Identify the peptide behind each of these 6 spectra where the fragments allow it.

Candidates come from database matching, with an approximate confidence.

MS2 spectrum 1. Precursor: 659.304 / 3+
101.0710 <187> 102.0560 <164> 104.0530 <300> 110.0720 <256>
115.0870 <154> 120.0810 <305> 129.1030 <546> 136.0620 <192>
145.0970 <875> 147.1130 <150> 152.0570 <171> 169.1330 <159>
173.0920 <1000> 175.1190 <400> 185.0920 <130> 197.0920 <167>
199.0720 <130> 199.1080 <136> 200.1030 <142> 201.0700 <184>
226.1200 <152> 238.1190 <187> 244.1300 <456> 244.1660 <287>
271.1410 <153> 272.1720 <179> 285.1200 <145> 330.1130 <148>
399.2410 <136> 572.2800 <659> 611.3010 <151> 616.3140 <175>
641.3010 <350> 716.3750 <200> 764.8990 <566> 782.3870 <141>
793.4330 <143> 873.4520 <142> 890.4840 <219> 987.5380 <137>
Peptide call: TAAAGAAAAHDS[+79.9663]LKSPGENR isolated at M+1
Match confidence: moderate, 65%
Measured neutral mass: 1974.890 Da (M+1 peak)
Peak labels:
102.0560 E immonium
110.0720 H immonium
145.0970 a2
173.0920 b2
175.1190 y1
185.0920 internal-SP
200.1030 internal-AAG
226.1200 b3-H2O
238.1190 y4++
244.1300 b3
271.1410 internal-AAAG
572.2800 y5
611.3010 y11-H3PO4++
641.3010 y6-H2O

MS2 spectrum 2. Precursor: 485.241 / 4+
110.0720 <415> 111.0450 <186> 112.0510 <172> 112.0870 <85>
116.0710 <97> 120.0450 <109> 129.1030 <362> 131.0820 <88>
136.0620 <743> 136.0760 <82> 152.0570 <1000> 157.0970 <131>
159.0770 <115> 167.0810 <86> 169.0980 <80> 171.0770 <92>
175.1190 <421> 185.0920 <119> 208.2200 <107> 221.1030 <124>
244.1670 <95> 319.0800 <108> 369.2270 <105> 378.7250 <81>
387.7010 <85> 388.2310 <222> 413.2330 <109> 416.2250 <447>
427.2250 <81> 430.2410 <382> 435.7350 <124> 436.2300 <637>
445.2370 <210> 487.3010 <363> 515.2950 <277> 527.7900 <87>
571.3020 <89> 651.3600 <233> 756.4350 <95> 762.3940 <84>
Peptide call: RTSAVPSSTGAS[+79.9663]PTKPSAR
Match confidence: high, 85%
Chemical formula: C76H133N26O31P; Species: Neurospora crassa; Measured neutral mass: 1936.935 Da
Peak labels:
112.0870 R-NH3 immonium
175.1190 y1
378.7250 y7++
388.2310 a4
413.2330 y8-H3PO4++
416.2250 b4
430.2410 y4
487.3010 a5
515.2950 b5
527.7900 y11-H3PO4++
571.3020 y12-H3PO4++
756.4350 y7

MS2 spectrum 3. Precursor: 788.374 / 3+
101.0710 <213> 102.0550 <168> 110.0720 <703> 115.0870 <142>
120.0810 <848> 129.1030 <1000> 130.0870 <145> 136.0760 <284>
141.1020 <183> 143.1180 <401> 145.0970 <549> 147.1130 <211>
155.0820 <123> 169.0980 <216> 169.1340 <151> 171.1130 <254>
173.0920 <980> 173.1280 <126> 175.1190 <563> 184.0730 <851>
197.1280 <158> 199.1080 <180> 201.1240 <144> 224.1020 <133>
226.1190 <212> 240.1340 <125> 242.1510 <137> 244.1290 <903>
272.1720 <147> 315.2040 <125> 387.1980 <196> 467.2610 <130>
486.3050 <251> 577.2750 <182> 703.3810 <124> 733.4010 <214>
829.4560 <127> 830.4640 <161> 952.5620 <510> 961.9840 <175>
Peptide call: TAAVAES[+79.9663]DDEDVKPGPSKPNKK
Match confidence: high, 90%
Chemical formula: C96H160N27O40P; Species: Neurospora crassa; Measured neutral mass: 2362.100 Da
Peak labels:
102.0550 E immonium
129.1030 y1-H2O
130.0870 y1-NH3
145.0970 a2
147.1130 y1
155.0820 b2-H2O
173.0920 b2
226.1190 b3-H2O
242.1510 internal-AAV
244.1290 b3
467.2610 internal-PGPSK
486.3050 y4
952.5620 y9
961.9840 y18-H3PO4++

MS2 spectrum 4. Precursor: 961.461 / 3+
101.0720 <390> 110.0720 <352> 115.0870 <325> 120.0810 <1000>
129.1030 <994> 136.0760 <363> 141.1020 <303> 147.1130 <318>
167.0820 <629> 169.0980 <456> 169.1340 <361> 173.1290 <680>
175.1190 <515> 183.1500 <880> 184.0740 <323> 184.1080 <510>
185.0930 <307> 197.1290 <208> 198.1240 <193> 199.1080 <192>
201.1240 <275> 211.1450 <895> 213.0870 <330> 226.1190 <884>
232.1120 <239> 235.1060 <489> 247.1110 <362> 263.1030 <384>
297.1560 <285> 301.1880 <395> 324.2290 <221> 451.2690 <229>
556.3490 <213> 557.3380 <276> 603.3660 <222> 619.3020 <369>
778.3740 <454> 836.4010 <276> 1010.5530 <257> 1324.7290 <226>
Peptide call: QMPILRPPTQTGGTS[+79.9663]PPQHPDDIYR
Match confidence: very low, 35%
Not ruled out: QMPILRPPT[+79.9663]QTGGTSPPQHPDDIYR (very low, 10%); QMPILRPPTQT[+79.9663]GGTSPPQHPDDIYR (very low, 10%); QMPILRPPTQTGGT[+79.9663]SPPQHPDDIYR (very low, 5%)
Too few site-determining ions to place the modification firmly.
Measured neutral mass: 2881.361 Da
Peak labels (best match):
101.0720 a1
110.0720 H immonium
136.0760 Y immonium
175.1190 y1
232.1120 a2
451.2690 y3
619.3020 y10++
778.3740 y6

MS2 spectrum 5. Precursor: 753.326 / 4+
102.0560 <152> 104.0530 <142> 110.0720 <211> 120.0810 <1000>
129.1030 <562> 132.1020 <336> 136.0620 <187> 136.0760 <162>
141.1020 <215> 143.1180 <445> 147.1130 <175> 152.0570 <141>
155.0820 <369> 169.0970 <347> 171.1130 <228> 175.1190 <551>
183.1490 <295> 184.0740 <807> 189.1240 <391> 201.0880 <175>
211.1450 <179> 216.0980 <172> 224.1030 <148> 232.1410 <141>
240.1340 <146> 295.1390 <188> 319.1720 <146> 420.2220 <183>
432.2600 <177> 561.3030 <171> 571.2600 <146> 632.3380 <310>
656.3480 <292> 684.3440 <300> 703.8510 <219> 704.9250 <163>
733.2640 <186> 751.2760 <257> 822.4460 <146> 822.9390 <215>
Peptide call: GRQGDGIPAVDDAEKEDS[+79.9663]DEDVAELSGR
Match confidence: high, 90%
Chemical formula: C117H189N36O55P; Species: Neurospora crassa; Measured neutral mass: 3009.275 Da
Peak labels:
102.0560 E immonium
175.1190 y1
232.1410 y2
319.1720 y3
432.2600 y4
561.3030 y5
571.2600 b6
632.3380 y6
656.3480 a7
684.3440 b7

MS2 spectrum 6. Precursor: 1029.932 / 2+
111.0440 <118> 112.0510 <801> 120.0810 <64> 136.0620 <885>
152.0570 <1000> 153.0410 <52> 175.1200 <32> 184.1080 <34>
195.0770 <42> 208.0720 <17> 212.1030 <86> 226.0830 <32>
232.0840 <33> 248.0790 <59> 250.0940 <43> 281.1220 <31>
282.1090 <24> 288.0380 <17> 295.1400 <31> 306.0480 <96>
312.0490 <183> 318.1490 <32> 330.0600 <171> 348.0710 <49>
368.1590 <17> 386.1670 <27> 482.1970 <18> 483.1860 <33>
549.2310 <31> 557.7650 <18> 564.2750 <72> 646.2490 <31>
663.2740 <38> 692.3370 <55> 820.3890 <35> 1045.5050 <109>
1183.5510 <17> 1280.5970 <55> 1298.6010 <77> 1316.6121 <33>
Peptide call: NPSSNYPSS[+79.9663]PQQQGGTSSR
Match confidence: high, 95%
Chemical formula: C79H124N27O36P; Species: Neurospora crassa; Measured neutral mass: 2057.849 Da
Peak labels:
175.1200 y1
184.1080 a2
195.0770 b2-NH3
212.1030 b2
281.1220 b3-H2O
282.1090 b3-NH3
368.1590 b4-H2O
386.1670 b4
482.1970 b5-H2O
483.1860 b5-NH3
557.7650 y11-H3PO4++
564.2750 y6
646.2490 b6-NH3
663.2740 b6
692.3370 y7
820.3890 y8
1045.5050 y10
1298.6010 y13-H3PO4

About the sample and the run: Source organism: Neurospora crassa. Digestion of the proteins employed trypsin. Measured on Q Exactive.